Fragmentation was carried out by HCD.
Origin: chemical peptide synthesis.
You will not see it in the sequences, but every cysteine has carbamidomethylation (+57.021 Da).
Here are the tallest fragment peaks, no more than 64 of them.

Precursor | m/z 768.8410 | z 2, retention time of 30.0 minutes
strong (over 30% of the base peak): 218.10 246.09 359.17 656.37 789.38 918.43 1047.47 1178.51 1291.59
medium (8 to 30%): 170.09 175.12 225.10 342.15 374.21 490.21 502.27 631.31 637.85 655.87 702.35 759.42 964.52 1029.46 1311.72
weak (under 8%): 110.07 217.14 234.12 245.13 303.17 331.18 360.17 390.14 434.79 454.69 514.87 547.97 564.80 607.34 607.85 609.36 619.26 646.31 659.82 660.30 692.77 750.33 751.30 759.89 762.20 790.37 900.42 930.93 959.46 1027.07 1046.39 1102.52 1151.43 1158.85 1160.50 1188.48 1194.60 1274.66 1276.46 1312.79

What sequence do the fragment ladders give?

The precursor appears at m/z 768.8410 with charge 2+; its neutral mass is 1535.667 Da.

The y series goes from the C-terminus, and its starting value is water plus a proton (19.018):
y1 175.12: +156.10 = R
y2 303.17: +128.05 = Q
y3 374.21: +71.04 = A
y4 502.27: +128.06 = Q
y5 631.31: +129.04 = E
y6 702.35: +71.04 = A
y7 789.38: +87.03 = S
y8 918.43: +129.05 = E
y9 1047.47: +129.04 = E
y10 1178.51: +131.04 = M
y11 1291.59: +113.08 = L/I
Beyond the last y ion, up to the whole peptide (MH+): 245.08 = a gap, perhaps M + N

b ladder (N-terminus first), start = proton (1.007):
b2 246.09: +245.08 = a gap, perhaps M + N
b3 359.17: +113.08 = L/I
b4 490.21: +131.04 = M
b5 619.26: +129.05 = E

Result: [245.08]LMEESAEQAQR, incomplete where a mass is shown. Read L as L or I.

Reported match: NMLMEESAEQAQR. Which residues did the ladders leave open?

245.08 Da is NM, whose residues add up to 245.083.
The whole peptide comes to 1535.671 Da, against 1535.667 measured.

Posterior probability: 0.99
Fragment ions: y1 175.12, y2 303.17, y3 374.21, y4 502.27, y5 631.31, y6 702.35, y7 789.38, y8 918.43, y9 1047.47, y10 1178.51, y11 1291.59, b2 246.09, b3 359.17, b4 490.21, b5 619.26, y9-H2O 1029.46, y10-H2O 1160.50, b3-NH3 342.15, a2 218.10, a3 331.18, ML-CO internal 217.14, ML internal 245.13